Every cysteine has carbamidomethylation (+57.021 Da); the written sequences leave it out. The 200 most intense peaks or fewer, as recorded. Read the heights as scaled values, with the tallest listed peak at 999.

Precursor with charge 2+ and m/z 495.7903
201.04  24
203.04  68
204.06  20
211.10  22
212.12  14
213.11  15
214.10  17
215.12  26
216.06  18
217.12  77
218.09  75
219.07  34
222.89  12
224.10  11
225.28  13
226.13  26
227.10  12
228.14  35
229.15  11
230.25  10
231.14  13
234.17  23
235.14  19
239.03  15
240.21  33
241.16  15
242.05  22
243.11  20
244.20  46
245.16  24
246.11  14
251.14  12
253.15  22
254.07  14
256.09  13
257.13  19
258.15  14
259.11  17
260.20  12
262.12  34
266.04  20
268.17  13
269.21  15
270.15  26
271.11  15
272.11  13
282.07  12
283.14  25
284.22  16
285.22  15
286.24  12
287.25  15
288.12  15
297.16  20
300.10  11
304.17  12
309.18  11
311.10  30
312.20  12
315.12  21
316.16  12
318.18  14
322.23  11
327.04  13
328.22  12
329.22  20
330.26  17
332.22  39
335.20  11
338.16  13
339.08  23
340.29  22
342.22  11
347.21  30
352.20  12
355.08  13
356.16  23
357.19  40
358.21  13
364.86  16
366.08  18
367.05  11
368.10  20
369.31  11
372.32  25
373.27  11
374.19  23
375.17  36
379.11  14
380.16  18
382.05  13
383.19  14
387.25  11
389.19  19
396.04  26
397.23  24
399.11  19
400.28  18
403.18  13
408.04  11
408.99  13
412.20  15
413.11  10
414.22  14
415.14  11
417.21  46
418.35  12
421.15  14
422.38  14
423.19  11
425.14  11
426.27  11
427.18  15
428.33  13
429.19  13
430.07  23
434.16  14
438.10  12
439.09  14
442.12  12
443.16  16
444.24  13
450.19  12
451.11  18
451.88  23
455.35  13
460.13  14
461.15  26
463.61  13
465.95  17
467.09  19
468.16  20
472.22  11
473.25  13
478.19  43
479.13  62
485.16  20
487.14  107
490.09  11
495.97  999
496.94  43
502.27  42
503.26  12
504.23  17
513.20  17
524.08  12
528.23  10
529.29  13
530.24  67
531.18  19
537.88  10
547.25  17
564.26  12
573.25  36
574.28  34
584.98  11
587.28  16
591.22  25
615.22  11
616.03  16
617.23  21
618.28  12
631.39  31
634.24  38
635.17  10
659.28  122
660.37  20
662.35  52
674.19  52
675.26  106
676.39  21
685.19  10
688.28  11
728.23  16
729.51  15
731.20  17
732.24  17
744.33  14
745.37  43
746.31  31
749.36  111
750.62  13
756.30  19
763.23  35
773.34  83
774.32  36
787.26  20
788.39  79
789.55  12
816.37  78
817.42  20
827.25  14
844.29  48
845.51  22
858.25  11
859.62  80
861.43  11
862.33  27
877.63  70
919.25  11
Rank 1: RFIIENAK, strong, 90%
Modifications: none | Monoisotopic mass: 989.5658 Da | Mass error: +0.2 ppm | Matched intensity: 12% | Backbone bonds with an ion: 6 of 7 | Observed mass: 989.566 Da | Residues whose order the peaks leave open: R1-F2
Peaks accounted for: y2 +AK = 218.09; y3 +N = 332.22; y4 +E = 461.15; y5 +I = 574.28; b2 +RF = 304.17; b3 +I = 417.21; b4 +I = 530.24; b5 +E = 659.28; b6 +N = 773.34; b7 +A = 844.29; a3 = 389.19; b3 M+1 = 418.35; b4 M+1 = 531.18; b5 M+1 = 660.37; b6 M+1 = 774.32

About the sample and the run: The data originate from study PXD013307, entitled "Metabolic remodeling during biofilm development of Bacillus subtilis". The sample comes from Bacillus subtilis subsp. subtilis NCIB 3610 = ATCC 6051 = DSM 10. Digestion protease: trypsin. These are HCD spectra. The fragment scans are low resolution (about ±0.5 m/z).